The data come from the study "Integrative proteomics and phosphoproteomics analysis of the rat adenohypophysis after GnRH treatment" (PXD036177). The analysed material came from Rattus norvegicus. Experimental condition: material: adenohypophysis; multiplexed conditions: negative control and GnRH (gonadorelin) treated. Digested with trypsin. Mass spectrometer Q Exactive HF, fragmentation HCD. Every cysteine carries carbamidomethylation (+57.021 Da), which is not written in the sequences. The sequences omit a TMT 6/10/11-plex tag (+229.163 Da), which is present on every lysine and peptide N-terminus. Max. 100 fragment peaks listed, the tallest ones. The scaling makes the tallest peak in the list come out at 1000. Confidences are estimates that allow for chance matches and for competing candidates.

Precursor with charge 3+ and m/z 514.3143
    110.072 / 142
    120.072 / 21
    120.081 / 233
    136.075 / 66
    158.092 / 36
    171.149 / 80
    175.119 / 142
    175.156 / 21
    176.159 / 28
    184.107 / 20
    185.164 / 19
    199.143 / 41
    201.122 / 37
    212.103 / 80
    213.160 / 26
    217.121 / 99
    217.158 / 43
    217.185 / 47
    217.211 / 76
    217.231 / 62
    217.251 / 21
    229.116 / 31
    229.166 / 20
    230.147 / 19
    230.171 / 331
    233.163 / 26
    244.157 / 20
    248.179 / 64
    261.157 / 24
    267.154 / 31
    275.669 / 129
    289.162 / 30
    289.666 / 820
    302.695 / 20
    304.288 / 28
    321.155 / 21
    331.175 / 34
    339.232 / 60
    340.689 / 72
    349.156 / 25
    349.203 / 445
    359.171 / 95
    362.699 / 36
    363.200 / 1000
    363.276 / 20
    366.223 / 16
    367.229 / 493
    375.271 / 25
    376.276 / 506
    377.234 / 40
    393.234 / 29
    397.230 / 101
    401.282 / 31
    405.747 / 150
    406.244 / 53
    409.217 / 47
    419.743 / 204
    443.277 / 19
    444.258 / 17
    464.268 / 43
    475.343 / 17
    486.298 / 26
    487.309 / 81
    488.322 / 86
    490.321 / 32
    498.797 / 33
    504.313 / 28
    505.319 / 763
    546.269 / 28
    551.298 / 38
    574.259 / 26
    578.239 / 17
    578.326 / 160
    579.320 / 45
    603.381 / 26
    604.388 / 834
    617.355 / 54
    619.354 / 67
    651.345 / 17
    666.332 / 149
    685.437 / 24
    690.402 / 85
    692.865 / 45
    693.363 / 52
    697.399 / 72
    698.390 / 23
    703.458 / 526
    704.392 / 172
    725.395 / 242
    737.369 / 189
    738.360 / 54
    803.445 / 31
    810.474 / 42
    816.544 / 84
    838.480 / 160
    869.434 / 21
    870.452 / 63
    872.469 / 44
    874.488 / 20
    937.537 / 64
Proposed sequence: HPNFLVVEK
Probability: 0.99
Molecular formula: C67[13C]8H119N15[15N]2O17 | Monoisotopic mass: 1539.9179 Da | Precursor mass error: +2.1 ppm | Share of listed intensity explained: 65% | Bond coverage: 7 of 8 | Neutral mass: 1539.921 Da | Order not fixed by the main ion series: P2-N3
Identified fragments: 376.276 is y(1); 505.319 is y(2); 604.388 is y(3); 302.695 is y(3)^2+; 703.458 is y(4); 816.544 is y(5); 367.229 is b(1); 578.326 is b(3); 289.666 is b(3)^2+; 725.395 is b(4); 363.200 is b(4)^2+; 838.480 is b(5); 419.743 is b(5)^2+; 937.537 is b(6); 487.309 is y(2)-H2O; 244.157 is y(2)-H2O^2+; 339.232 is a(1); 697.399 is a(4); 171.149 is int(VV-CO); 184.107 is int(PN-CO); 185.164 is int(LV-CO); 199.143 is int(VV); 212.103 is int(PN); 213.160 is int(LV); 359.171 is int(PNF); 110.072 is immonium H; 120.081 is immonium F; 230.171 is intact tag